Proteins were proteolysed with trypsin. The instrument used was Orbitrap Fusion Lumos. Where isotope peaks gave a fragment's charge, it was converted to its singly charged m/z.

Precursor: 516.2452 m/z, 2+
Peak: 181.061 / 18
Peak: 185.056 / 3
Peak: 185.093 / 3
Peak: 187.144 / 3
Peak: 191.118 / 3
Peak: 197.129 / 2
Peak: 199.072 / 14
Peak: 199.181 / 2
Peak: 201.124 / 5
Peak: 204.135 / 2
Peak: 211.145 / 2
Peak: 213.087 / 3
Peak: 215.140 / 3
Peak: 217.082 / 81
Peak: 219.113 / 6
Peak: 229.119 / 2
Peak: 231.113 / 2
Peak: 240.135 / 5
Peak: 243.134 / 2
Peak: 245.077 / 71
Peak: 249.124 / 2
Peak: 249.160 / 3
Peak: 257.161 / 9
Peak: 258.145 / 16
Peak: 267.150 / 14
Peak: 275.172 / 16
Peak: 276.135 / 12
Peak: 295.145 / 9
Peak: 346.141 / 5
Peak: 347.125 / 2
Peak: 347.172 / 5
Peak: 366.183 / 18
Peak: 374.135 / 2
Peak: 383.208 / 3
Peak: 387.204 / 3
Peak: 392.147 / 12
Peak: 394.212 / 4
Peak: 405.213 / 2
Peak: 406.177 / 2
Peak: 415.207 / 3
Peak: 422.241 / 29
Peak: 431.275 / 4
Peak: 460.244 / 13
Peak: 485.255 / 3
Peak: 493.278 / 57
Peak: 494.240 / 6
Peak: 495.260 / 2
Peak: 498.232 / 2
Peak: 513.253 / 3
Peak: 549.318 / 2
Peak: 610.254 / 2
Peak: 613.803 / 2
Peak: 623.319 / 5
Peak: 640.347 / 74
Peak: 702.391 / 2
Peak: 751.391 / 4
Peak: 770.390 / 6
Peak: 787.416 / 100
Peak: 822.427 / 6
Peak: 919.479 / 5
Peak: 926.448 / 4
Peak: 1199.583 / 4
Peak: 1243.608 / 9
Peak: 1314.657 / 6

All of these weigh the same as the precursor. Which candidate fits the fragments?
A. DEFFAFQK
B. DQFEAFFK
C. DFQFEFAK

DEFFAFQK, choice A.

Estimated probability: 99%
Assigned peaks:
| m/z | ion |
|---|---|
| 787.416 | y6 |
| 217.082 | a2 |
| 640.347 | y5 |
| 245.077 | b2 |
| 493.278 | y4 |
| 422.241 | y3 |
| 366.183 | internal FFA |
| 258.145 | y2-17 |
| 275.172 | y2 |
| 267.150 | internal FF-28 |
| 276.135 | internal FQ |
| 392.147 | b3 |
| 295.145 | internal FF |
| 257.161 | y2-18 |
| 219.113 | internal FA |
| 770.390 | y6-17 |
| 494.240 | internal FAFQ |
| 623.319 | y5-17 |
| 347.172 | internal AFQ |
| 394.212 | y6^2 |
| 191.118 | internal FA-28 |
| 513.253 | internal FFAF |
| 374.135 | b3-18 |
| 610.254 | b5 |
| 405.213 | y3-17 |